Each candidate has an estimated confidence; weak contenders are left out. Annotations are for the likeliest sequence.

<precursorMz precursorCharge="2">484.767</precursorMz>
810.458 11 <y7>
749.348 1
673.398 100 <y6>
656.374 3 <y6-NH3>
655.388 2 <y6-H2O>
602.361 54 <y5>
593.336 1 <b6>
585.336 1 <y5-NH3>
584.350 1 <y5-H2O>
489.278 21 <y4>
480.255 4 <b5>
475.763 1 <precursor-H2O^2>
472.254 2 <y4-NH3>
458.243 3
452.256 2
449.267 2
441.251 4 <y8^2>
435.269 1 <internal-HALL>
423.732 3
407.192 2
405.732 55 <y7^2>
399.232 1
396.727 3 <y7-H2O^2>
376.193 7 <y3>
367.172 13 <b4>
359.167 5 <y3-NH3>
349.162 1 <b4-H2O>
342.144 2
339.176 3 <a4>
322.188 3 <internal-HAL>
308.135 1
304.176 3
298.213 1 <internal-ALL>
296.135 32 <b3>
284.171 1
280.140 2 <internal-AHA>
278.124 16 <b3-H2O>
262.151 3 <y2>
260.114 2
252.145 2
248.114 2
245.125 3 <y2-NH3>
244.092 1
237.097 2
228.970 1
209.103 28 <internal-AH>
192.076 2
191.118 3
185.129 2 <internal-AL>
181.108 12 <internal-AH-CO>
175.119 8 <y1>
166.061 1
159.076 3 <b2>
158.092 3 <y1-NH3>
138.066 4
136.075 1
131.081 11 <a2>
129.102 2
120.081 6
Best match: SAHALLNSR
ID confidence: 0.80
Other possibilities: SAHAILNSR - 0.15
Precursor neutral mass: 967.519 Da

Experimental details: Sample conditions: organism: Metallosphaera javensis; material: whole cells; treatment: none (host monoculture). The protease here was trypsin. Measured on Orbitrap Exploris 480 (HCD).